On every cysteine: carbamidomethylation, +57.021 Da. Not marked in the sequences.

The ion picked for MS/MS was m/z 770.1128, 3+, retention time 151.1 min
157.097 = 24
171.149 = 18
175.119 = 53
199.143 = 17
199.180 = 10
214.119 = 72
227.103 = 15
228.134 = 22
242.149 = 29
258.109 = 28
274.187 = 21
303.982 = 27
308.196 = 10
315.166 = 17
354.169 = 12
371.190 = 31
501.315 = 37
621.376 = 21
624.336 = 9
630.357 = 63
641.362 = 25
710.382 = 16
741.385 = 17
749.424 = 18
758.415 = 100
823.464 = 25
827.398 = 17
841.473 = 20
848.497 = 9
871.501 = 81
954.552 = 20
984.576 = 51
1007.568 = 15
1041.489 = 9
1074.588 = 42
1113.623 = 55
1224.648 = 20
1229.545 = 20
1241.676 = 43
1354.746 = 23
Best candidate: VNISNISIIIQELLQENIVR 99%
Mods: none
Formula: C102H178N28O32
Error: +0.2 ppm
Share of listed intensity explained: 75%
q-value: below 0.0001
Taxon: Homo sapiens
Observed mass: 2307.317 Da
Peak labels: 175.119 -> y1 | 274.187 -> y2 | 501.315 -> y4 | 630.357 -> y5 | 758.415 -> y6 | 871.501 -> y7 | 984.576 -> y8 | 1113.623 -> y9 | 1241.676 -> y10 | 1354.746 -> y11 | 214.119 -> b2 | 641.362 -> b6 | 841.473 -> b8 | 954.552 -> b9 | 741.385 -> y6-NH3 | 1224.648 -> y10-NH3 | 624.336 -> b6-NH3 | 710.382 -> b7-H2O | 823.464 -> b8-H2O | 228.134 -> int NI | 242.149 -> int IQ | 258.109 -> int QE | 315.166 -> int NIS | 371.190 -> int IQE

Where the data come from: The sample material stems from Homo sapiens. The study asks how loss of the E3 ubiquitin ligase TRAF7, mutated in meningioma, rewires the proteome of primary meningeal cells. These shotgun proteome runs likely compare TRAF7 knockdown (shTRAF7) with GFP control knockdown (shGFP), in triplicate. Sample conditions: material: primary meningeal cells; extract: tryptic digest, total proteome. Enzymatic digestion was performed using trypsin. The measurements were made on Q Exactive HF.